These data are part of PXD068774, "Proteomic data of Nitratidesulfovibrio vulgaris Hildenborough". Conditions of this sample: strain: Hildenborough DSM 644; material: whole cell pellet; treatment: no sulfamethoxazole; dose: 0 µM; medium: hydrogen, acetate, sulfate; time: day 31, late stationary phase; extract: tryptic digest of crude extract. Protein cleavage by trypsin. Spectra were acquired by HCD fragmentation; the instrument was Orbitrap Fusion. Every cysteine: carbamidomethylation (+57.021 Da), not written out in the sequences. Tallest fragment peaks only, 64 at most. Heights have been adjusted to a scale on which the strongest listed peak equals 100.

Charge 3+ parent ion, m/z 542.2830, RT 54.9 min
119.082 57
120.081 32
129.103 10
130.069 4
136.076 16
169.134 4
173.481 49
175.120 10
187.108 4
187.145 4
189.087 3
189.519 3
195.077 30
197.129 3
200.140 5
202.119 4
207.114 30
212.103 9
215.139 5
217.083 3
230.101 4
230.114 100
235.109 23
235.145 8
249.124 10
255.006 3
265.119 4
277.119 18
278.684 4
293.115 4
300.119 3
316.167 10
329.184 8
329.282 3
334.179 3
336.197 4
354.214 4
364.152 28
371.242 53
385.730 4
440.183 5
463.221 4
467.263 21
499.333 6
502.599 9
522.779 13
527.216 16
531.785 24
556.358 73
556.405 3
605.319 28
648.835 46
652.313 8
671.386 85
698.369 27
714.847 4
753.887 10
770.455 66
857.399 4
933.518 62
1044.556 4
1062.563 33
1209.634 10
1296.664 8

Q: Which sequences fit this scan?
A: TQVSFEYVDGKPVR
Certainty: 99%

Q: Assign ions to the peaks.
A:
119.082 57 ?
120.081 32 immonium F
129.103 10 ?
130.069 4 ?
136.076 16 immonium Y
169.134 4 internal PV-CO
173.481 49 ?
175.120 10 y1
187.108 4 internal VS
187.145 4 ?
189.087 3 ?
189.519 3 ?
195.077 30 ?
197.129 3 internal PV
200.140 5 ?
202.119 4 a2
207.114 30 internal SF-CO
212.103 9 b2-H2O
215.139 5 ?
217.083 3 ?
230.101 4 ?
230.114 100 b2
235.109 23 internal SF
235.145 8 ?
249.124 10 internal FE-CO
255.006 3 ?
265.119 4 internal EY-CO
277.119 18 internal FE
278.684 4 y5 2+
293.115 4 internal EY
300.119 3 ?
316.167 10 internal VSF-H2O
329.184 8 b3
329.282 3 ?
334.179 3 internal VSF
336.197 4 y6 2+
354.214 4 y3-NH3
364.152 28 internal SFE
371.242 53 y3
385.730 4 y7 2+
440.183 5 internal FEY
463.221 4 internal VSFE
467.263 21 y8 2+
499.333 6 y4
502.599 9 ?
522.779 13 y9-H2O 2+
527.216 16 internal SFEY
531.785 24 y9 2+
556.358 73 y5
556.405 3 ?
605.319 28 y10 2+
648.835 46 y11 2+
652.313 8 ?
671.386 85 y6
698.369 27 y12 2+
714.847 4 ?
753.887 10 y13-NH3 2+
770.455 66 y7
857.399 4 ?
933.518 62 y8
1044.556 4 y9-H2O
1062.563 33 y9
1209.634 10 y10
1296.664 8 y11

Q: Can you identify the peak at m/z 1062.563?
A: Ion: y9. m/z: 1062.563. Corresponds to the last 9 residues (EYVDGKPVR), charge 1+.

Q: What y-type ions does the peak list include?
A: y1, y3, y4, y5, y6, y7, y8, y9, y10, y11 and y12.

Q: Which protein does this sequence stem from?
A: S-adenosylmethionine synthase (metK, Q729A3), residues 171 to 184.